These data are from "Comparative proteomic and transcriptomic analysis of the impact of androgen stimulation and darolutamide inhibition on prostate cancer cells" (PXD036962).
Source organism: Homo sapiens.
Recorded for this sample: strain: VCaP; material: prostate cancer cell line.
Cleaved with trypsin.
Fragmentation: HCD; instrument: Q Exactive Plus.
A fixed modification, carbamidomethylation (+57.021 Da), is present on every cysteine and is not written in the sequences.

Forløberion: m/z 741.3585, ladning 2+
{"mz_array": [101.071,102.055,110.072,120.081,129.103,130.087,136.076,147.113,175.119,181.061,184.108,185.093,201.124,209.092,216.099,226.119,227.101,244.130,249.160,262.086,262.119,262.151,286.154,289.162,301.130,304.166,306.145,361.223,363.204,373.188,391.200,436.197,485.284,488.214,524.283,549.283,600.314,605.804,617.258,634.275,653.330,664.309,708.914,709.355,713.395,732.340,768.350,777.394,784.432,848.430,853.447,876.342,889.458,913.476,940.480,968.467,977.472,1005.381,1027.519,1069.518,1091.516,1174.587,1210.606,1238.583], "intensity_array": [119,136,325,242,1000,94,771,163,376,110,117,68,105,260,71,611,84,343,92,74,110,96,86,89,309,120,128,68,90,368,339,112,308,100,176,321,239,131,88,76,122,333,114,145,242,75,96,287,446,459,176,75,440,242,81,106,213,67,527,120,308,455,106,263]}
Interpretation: DKFNEALDIM[Oxidation]NR
Posterior probability: 0.99
Modified residues: oxidation on M10
Formula: C62H100N18O22S
Theoretical neutral mass: 1480.6980 Da
Explained intensity: 55%
Bond coverage: 10 of 11
Protein's organism: Homo sapiens
Neutral mass: 1480.702 Da
Explained peaks:
- imm E, 102.06
- imm F, 120.08
- y1, 175.12
- b2-H2O, 226.12
- b2-NH3, 227.10
- b2, 244.13
- y2, 289.16
- a3, 363.20
- b3-H2O, 373.19
- b3, 391.20
- y3, 436.20
- y4-CH4SO, 485.28
- b4-NH3, 488.21
- y4, 549.28
- y5-CH4SO, 600.31
- b5-NH3, 617.26
- y5, 664.31
- p-CH4SO(2+), 709.36
- y6-CH4SO, 713.40
- y6, 777.39
- y7-CH4SO, 784.43
- y7, 848.43
- y8-CH4SO, 913.48
- y8, 977.47
- y9-CH4SO, 1027.52
- y9, 1091.52
- y10-CH4SO, 1174.59
- y10, 1238.58